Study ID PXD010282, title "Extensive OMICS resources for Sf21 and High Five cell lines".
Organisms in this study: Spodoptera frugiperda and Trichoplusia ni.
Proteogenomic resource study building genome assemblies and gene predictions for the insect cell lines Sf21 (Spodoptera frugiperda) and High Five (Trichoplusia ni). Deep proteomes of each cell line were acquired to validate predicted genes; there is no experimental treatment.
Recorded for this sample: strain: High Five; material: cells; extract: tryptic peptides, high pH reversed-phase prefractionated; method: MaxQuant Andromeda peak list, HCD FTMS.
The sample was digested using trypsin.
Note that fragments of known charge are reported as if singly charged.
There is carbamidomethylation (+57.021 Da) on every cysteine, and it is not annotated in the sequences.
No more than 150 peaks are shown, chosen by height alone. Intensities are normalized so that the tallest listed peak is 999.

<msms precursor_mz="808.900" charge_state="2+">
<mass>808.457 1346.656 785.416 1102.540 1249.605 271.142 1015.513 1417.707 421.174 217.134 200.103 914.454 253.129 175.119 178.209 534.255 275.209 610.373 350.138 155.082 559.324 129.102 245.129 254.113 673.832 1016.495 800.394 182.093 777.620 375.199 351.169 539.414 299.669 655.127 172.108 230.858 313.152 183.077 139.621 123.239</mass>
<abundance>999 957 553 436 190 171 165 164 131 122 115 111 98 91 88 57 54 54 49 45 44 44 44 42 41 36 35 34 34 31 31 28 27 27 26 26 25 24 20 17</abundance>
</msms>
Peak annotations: 175.119: y1 +R, 375.199: y3 +AE, 559.324: y5 +AI, 785.416: y7 +PE, 914.454: y8 +E, 1015.513: y9 +T, 1102.540: y10 +S, 1249.605: y11 +F, 1346.656: y12 +P, 673.832: y12²⁺, 1417.707: y13 +A, 200.103: b2 +QA, 271.142: b3 +A, 182.093: b2-H2O, 183.077: b2-NH3, 253.129: b3-H2O, 254.113: b3-NH3, 351.169: b4-NH3, 172.108: a2, 800.394: precursor-NH3²⁺, 217.134: internal PF-CO, 245.129: internal PF
Match: QAAPFSTEPEAIAER
Conf.: confident
PTMs: none; Molecular formula: C70H109N19O25; Theoretical neutral mass: 1615.7842 Da; Explained intensity: 67%; Cleavages seen: 10 of 14; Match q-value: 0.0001; Order not fixed by the main ion series: Q1-A2, P9-E10, A11-I12, A13-E14